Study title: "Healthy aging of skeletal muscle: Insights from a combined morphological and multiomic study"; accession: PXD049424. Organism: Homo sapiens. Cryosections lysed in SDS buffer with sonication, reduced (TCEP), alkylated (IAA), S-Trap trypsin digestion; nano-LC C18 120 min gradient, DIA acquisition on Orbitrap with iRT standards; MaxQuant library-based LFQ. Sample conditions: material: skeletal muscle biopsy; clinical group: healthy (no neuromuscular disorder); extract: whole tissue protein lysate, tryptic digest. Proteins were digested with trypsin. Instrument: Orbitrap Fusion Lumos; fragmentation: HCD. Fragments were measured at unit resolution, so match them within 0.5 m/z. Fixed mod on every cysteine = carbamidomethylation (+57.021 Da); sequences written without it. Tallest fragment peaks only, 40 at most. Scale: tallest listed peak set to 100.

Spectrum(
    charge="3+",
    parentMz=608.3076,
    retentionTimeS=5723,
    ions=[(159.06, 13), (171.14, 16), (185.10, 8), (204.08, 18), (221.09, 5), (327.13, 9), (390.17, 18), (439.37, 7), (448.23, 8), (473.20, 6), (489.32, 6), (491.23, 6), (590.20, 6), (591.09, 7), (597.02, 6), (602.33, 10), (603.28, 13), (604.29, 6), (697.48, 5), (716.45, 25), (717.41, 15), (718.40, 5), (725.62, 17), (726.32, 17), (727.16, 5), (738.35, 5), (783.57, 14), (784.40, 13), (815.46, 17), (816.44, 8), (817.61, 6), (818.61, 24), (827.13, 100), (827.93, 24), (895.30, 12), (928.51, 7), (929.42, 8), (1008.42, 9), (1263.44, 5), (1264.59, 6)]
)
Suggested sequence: GLSDGEWQLVLNVWGK plus a sodium ion in place of a proton (+21.982 Da), site not determined
P(correct): 90%
From protein: Myoglobin (MB, P02144)
Measured neutral mass: 1821.901 Da
Assigned peaks: 159.06 W immonium; 171.14 b2; 204.08 y2; 390.17 y3; 439.37 b8-H2O++; 448.23 b8++; 489.32 y4; 603.28 y5; 604.29 y5 13C; 697.48 y11++; 716.45 y6; 725.62 y12++; 783.57 y13++; 815.46 y7; 816.44 y7 13C; 827.13 y14++; 895.30 b8; 928.51 y8; 1008.42 b9